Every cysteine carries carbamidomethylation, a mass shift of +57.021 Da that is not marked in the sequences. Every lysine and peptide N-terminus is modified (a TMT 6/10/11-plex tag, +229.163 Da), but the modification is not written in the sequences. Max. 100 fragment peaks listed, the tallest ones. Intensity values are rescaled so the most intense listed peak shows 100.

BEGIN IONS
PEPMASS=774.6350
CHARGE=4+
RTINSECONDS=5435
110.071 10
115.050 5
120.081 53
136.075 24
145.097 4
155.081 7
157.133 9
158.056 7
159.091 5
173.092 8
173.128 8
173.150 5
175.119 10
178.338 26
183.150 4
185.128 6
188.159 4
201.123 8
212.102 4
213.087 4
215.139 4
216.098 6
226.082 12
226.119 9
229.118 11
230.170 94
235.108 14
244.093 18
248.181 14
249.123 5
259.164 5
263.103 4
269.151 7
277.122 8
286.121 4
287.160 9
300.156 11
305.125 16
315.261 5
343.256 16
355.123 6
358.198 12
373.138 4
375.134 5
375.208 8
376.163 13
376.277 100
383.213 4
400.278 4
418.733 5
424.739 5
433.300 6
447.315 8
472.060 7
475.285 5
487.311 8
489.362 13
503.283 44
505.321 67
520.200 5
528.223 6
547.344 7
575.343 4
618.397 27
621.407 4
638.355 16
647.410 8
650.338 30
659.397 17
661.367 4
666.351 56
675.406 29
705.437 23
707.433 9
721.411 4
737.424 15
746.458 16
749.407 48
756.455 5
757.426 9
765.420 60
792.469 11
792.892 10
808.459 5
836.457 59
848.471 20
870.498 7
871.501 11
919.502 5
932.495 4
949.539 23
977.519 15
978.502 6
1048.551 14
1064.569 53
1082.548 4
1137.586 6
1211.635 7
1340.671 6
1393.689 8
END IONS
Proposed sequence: LCYVALDFEQEMATAASSSSLEKS
ID confidence: high, 90%
Also possible: -
Mods: only the fixed ones
Calculated monoisotopic mass: 3094.5244 Da
Error: -4.4 ppm
Bonds covered: 11 of 23
Identified fragments: intact tag (230.170); b4 (765.420); b5 (836.457); b3 (666.351); imm F (120.081); b7 (1064.569); b2 (503.283); imm Y (136.075); y4 (705.437); b6 (949.539); b1 (343.256); a3 (638.355); a4 (737.424); int(ALD) (300.156); y5 (792.469); b8 (1211.635); b9 (1340.671); a5 (808.459); a1 (315.261)

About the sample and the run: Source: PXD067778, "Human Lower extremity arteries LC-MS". Organism(s): Homo sapiens. Recorded for this sample: material: lower extremity artery. Digestion enzyme: trypsin. Mass spectrometer TripleTOF 5600, fragmentation HCD.